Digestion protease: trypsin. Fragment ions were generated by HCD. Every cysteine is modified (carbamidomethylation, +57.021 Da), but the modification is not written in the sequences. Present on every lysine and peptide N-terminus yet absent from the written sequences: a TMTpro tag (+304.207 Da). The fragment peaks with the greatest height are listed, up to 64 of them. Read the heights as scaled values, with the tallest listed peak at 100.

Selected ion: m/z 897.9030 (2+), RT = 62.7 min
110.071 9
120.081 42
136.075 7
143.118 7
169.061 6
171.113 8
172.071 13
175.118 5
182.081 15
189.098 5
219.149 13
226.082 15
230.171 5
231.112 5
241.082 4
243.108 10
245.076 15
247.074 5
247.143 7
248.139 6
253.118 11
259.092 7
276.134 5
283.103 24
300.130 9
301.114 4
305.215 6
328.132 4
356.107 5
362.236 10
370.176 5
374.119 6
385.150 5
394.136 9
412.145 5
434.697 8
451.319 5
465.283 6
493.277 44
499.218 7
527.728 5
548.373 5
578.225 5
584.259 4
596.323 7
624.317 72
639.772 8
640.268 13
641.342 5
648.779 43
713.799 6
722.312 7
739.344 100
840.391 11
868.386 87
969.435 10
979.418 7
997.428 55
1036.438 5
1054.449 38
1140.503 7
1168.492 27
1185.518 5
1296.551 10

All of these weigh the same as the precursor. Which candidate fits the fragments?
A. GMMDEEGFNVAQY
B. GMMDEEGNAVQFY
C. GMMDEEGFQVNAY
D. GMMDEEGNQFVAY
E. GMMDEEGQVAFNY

Select D (GMMDEEGNQFVAY). Matches among the b and y ions: 8 for A, 9 for B, 9 for C, 11 for D and 8 for E.

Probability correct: 99%
Peak identities: 182.08 [y1], 253.12 [y2], 362.24 [b1], 493.28 [b2], 624.32 [b3], 739.34 [b4], 868.39 [b5], 997.43 [b6], 1054.45 [b7], 1168.49 [b8], 1296.55 [b9], 979.42 [b6-18], 1036.44 [b7-18], 465.28 [a2], 596.32 [a3], 840.39 [a5], 969.44 [a6], 1140.50 [a8], 143.12 [int VA-28], 171.11 [int VA], 172.07 [int GN], 219.15 [int FV-28], 241.08 [int EE-18], 243.11 [int NQ], 245.08 [int DE], 247.07 [int MD], 247.14 [int FV], 248.14 [int QF-28], 259.09 [int EE], 276.13 [int QF], 283.10 [int EGN-18], 300.13 [int GNQ], 301.11 [int EGN], 356.11 [int DEE-18], 374.12 [int DEE], 120.08 [imm. F], 136.08 [imm. Y], 305.22 [tag ion]